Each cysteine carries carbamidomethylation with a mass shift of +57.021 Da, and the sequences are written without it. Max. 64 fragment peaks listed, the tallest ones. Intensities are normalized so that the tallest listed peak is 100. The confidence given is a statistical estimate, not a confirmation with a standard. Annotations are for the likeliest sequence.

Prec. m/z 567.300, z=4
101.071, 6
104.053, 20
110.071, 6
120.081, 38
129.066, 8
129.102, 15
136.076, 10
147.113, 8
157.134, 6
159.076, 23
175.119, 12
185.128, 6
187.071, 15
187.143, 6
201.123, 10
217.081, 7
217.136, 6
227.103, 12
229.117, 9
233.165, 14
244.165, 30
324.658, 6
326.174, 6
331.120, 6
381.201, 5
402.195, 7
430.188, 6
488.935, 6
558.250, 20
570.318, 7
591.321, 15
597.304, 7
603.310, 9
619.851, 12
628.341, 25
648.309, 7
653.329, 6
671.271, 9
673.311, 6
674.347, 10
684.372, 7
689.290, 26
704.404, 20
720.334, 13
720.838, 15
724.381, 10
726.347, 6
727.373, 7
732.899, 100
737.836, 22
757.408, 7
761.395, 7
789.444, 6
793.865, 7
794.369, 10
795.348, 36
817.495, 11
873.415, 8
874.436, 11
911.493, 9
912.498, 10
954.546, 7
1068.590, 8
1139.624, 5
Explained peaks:
m/z 175.12: y1
m/z 591.32: y6
m/z 704.40: y7
m/z 817.50: y8
m/z 954.55: y9
m/z 1068.59: y10
m/z 1139.62: y11
m/z 570.32: y11++
m/z 619.85: y12++
m/z 684.37: y13++
m/z 732.90: y14++
m/z 488.94: y14+++
m/z 789.44: y15++
m/z 129.07: b2
m/z 331.12: b4
m/z 430.19: b5
m/z 558.25: b6
m/z 689.29: b7
m/z 724.38: y14-NH3++
m/z 101.07: a2
m/z 402.20: a5
m/z 201.12: int. IS
m/z 227.10: int. PE
m/z 229.12: int. EV
m/z 648.31: int. PEVANH
m/z 104.05: imm(M)
m/z 110.07: imm(H)
Candidates, best first: {"AGSDVQMIPEVANHLISSGGKR": "fairly high"}
Mods: none | Calculated mass: 2265.1536 Da | Explained intensity: 45% | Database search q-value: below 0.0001 | Measured neutral mass: 2265.171 Da | Stretches of unproven order: A1-G2, S3-D4, S17-K21

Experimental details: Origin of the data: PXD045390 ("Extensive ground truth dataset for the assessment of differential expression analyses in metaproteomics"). Digestion protease: trypsin. Which instrument and fragmentation? Orbitrap Exploris 480 and HCD.